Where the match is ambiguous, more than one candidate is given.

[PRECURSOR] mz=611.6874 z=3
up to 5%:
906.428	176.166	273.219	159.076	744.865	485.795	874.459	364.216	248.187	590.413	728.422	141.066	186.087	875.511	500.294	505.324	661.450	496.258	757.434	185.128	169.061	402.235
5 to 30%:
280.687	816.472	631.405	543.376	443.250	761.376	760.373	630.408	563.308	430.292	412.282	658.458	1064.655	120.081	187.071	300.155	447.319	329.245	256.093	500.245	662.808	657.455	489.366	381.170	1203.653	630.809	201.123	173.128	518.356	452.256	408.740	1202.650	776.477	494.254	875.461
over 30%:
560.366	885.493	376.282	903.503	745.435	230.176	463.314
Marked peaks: 376.282 is y1 | 463.314 is y2 | 560.366 is y3 | 280.687 is y3^2 | 631.405 is y4 | 1203.653 is y10 | 329.245 is b1 | 430.292 is b2 | 543.376 is b3 | 630.408 is b4 | 745.435 is b5 | 816.472 is b6 | 903.503 is b7 | 1202.650 is b10 | 728.422 is y5-18 | 500.294 is y8-18^2 | 412.282 is b2-18 | 885.493 is b7-18 | 875.511 is a7 | 141.066 is AS-18 internal | 159.076 is AS internal
Peptide call: (+229.16)-VTLSDASLADAPSK(+229.16) [0.99]
Mods: a TMT 6/10/11-plex tag on the N-terminus and a TMT 6/10/11-plex tag on K14
Molecular formula: C74[13C]8H139N17[15N]2O27
Monoisotopic mass: 1832.0297 Da
Matched intensity: 61%
From protein: Uncharacterized lipoprotein YbaY (ybaY, P77717)
Protein positions: 70-83
Taxon: Escherichia coli
Peptide ends: one end was not made by the enzyme
Order not fixed by the main ion series: L8-D10

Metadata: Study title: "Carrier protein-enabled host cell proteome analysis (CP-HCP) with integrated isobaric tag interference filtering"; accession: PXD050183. Organism(s): Escherichia coli. Recorded for this sample: strain: DH5-alpha; material: cell lysate digest; medium: LB broth. Proteolysis was carried out with trypsin. MS2 spectra: HCD, acquired on Orbitrap Fusion.